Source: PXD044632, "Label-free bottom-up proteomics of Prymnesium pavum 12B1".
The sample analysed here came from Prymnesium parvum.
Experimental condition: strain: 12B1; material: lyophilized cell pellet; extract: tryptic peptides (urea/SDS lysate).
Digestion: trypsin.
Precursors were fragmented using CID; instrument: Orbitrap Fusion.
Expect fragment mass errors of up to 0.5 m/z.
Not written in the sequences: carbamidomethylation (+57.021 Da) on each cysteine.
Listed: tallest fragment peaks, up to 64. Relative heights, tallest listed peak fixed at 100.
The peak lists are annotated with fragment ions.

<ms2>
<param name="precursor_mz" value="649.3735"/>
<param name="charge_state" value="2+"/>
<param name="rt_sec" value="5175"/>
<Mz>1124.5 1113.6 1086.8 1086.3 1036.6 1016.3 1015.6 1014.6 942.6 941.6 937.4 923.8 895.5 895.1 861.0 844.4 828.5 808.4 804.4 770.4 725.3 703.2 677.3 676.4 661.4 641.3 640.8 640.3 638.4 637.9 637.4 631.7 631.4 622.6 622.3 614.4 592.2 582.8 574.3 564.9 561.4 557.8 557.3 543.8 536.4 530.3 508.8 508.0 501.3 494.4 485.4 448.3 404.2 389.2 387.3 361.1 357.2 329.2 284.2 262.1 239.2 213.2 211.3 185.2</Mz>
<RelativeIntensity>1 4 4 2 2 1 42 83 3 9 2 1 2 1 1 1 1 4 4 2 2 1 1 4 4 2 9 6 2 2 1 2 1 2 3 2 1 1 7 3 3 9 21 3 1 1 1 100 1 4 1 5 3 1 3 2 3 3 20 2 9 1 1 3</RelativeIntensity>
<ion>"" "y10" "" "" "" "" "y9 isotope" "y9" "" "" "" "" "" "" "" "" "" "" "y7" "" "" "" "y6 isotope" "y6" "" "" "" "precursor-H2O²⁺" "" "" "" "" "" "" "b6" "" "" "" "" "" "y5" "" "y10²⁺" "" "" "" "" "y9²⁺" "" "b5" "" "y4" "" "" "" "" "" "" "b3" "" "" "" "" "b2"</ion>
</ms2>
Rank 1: LAVPLQDLSVSR
Estimated probability: 99%
Modified residues: none
Calculated monoisotopic mass: 1296.7402 Da
Error: -5.9 ppm
Bonds covered: 6 of 11
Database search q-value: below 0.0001
From protein: Nucleoside diphosphate kinase, mitochondrial (AB1Y20_022949, A0AB34JCN9)
Protein positions: 399-410
Measured neutral mass: 1296.732 Da
Residues the ladder does not order: L1-A2, P4-L5, S9-R12